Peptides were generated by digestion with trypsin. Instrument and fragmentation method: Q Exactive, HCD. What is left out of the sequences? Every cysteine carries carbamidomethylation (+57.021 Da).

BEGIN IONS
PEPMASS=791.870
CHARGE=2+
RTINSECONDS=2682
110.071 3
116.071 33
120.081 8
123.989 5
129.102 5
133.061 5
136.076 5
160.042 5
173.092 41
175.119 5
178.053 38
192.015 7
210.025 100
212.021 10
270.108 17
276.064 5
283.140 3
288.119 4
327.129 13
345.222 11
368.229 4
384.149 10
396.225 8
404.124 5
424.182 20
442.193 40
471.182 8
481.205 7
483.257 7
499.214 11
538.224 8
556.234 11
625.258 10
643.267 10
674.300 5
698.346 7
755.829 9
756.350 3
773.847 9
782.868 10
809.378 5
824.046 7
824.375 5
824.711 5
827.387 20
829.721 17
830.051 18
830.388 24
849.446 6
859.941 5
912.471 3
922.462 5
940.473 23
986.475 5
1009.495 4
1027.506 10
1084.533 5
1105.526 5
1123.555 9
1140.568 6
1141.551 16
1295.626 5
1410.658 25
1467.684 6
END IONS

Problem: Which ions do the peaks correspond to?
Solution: 116.071 (y1), 173.092 (y2), 270.108 (y3-H2O), 283.140 (b4), 288.119 (y3), 327.129 (y4-H2O), 368.229 (a5), 396.225 (b5), 424.182 (y5-H2O), 442.193 (y5), 481.205 (y6-H2O), 483.257 (b6), 499.214 (y6), 538.224 (y7-H2O), 556.234 (y7), 625.258 (y8-H2O), 643.267 (y8), 698.346 (b8), 756.350 (y9), 782.868 (parent-H2O^2), 809.378 (b9-H2O), 827.387 (b9), 922.462 (b10-H2O), 940.473 (b10), 1009.495 (b11-H2O), 1027.506 (b11), 1084.533 (b12), 1141.551 (b13), 1295.626 (b15), 1410.658 (b16), 1467.684 (b17)

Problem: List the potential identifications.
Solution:
1) PGAGLSSQELSGGPGDGP (99%)

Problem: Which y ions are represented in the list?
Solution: y1, y2, y3, y5, y6, y7, y8 and y9.